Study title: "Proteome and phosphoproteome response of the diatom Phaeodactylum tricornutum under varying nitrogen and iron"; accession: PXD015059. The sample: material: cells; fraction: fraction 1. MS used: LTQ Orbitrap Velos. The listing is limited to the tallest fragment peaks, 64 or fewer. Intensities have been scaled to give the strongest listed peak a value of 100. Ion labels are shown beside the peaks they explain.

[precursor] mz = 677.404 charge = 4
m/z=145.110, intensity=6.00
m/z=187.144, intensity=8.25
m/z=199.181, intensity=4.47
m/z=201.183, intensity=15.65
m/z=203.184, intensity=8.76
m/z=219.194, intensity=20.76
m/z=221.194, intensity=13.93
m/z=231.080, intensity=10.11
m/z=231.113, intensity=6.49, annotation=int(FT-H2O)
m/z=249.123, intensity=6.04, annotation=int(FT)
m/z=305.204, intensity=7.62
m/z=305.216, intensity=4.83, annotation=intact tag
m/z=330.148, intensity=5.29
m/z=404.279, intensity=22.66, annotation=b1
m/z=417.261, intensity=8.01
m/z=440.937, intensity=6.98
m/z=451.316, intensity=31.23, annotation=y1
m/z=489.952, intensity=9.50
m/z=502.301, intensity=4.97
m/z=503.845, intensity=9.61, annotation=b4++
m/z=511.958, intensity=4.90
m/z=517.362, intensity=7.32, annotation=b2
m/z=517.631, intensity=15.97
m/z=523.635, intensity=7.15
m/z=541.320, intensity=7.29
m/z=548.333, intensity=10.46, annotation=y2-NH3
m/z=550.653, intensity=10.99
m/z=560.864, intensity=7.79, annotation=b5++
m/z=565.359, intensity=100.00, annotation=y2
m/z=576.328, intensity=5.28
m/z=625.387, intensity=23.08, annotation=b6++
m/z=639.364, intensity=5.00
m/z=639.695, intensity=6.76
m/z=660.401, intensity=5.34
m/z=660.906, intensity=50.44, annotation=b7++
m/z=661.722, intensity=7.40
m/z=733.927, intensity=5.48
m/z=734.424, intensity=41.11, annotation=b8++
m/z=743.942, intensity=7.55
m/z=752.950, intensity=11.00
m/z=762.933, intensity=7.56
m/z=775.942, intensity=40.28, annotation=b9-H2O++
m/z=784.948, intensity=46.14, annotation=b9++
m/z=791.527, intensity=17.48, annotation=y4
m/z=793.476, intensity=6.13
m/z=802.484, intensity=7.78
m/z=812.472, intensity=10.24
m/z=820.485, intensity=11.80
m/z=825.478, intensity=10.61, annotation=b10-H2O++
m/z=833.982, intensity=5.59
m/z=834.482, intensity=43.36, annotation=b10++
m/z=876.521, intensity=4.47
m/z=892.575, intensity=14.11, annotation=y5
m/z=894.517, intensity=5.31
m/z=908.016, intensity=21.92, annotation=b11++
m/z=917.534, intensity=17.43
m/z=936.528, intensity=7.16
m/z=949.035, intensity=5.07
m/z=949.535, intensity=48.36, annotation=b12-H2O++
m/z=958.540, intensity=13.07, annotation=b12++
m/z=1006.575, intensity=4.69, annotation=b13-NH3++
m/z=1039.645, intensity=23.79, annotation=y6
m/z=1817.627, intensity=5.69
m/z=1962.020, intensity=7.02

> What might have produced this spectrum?
[iTRAQ8plex]-VIGK[iTRAQ8plex]NEAM[Oxidation]TVFTLLNK[iTRAQ8plex] 99%

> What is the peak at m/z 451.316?
The peak at m/z 451.316 is the ion y1, which here means the last residue (K), charge 1+.

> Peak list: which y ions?
y1, y2, y4, y5 and y6.